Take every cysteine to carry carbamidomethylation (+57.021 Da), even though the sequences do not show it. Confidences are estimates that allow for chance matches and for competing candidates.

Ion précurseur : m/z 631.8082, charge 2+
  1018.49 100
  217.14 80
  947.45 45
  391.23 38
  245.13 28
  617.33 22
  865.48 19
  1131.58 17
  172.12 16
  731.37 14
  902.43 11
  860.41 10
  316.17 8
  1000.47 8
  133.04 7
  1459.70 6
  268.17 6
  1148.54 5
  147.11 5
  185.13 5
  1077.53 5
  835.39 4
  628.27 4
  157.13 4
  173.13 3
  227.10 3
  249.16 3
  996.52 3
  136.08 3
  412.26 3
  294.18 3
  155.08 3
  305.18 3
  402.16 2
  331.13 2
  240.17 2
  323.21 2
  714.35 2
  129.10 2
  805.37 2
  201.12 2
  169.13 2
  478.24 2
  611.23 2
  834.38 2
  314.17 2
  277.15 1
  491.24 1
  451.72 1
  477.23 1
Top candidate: MLASENPEPFK
Probability correct: 99%
Mods: none
Chemical formula: C56H87N13O18S
Precursor error: +0.5 ppm
Bond coverage: 9 of 10
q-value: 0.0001
Order not fixed by the main ion series: P7-E8
Peaks accounted for: y1-H2O 129.10, y1 147.11, internal LA-CO 157.13, internal LA 185.13, a2 217.14, internal PE 227.10, b2 245.13, y2-NH3 277.15, y2 294.18, b3 316.17, internal SEN 331.13, y3 391.23, internal ASEN 402.16, y5 617.33, y6-NH3 714.35, y6 731.37, y7 860.41, y8 947.45, y9-H2O 1000.47, y9 1018.49, y10 1131.58

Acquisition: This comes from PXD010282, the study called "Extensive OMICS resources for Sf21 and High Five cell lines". Species in the dataset: Spodoptera frugiperda and Trichoplusia ni. Experimental condition: strain: High Five; material: cells; extract: tryptic peptides, high pH reversed-phase prefractionated; method: MaxQuant Andromeda peak list, HCD FTMS. Proteolytic enzyme: trypsin. Fragment m/z values are singly charged equivalents where a charge could be assigned, and as recorded otherwise.